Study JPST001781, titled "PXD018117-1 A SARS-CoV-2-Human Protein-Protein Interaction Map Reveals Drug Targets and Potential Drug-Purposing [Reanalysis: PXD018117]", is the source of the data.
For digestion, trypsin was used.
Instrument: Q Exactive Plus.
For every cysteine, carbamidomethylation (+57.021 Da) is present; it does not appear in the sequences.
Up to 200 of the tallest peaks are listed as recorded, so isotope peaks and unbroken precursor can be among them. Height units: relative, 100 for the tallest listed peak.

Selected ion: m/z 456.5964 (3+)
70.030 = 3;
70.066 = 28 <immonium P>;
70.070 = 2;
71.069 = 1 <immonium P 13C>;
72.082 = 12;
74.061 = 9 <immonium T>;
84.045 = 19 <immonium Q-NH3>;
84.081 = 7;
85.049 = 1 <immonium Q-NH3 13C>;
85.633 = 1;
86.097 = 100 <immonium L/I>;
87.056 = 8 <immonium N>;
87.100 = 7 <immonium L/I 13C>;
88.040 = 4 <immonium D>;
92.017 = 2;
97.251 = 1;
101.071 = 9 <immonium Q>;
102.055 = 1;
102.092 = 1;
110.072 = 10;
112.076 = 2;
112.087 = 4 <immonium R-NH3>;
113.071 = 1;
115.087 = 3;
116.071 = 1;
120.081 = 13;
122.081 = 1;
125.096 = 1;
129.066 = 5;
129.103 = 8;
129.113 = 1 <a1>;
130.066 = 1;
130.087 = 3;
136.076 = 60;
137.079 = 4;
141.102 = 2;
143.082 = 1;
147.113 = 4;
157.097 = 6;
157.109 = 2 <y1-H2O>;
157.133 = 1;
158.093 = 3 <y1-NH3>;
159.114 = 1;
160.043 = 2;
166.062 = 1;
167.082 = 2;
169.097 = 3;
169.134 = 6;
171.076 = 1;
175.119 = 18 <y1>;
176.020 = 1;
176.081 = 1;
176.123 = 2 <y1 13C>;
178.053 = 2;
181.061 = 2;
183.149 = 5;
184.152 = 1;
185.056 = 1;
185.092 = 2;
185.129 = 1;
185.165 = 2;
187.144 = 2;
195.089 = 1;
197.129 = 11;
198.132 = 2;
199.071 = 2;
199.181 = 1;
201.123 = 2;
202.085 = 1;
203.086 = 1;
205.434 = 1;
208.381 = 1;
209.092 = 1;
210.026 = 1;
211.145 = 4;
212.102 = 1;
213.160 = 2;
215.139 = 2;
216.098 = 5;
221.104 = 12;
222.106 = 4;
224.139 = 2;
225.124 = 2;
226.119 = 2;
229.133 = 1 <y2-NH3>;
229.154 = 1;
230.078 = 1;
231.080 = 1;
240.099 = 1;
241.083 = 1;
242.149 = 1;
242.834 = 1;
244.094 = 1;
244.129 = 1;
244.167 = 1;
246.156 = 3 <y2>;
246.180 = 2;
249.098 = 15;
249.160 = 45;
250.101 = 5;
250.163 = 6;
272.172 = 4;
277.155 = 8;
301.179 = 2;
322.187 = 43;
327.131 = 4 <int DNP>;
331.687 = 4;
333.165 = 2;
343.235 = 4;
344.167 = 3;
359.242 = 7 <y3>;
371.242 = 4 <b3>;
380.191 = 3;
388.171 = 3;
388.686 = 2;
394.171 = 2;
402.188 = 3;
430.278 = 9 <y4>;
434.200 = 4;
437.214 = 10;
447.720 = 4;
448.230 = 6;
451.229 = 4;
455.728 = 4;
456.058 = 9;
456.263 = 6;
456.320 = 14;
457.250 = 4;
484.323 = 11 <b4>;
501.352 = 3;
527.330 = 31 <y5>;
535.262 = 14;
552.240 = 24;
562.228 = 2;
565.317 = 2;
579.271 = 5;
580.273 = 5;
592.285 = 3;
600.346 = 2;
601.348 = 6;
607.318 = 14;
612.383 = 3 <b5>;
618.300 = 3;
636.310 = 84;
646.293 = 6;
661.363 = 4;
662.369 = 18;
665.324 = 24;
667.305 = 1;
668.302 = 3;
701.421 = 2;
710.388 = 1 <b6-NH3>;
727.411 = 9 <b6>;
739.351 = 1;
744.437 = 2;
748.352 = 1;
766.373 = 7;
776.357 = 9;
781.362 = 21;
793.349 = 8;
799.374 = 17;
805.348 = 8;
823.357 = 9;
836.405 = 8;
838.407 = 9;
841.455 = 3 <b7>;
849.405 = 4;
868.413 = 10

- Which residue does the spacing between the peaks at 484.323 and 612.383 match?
  That is a gap of 128.060, so it matches glutamine (Q) (residue mass 128.059).

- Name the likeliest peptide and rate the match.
  RLTLQDNPAIAR
Estimated probability: 0.99

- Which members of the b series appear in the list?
  b3, b4, b5, b6 and b7.

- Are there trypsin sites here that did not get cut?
  Cleavage did not occur after R1; the total is 1.

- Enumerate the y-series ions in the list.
  y1, y2, y3, y4 and y5.

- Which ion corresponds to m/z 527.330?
  m/z 527.330 is identified as y5, representing the last 5 residues (PAIAR), charge 1+.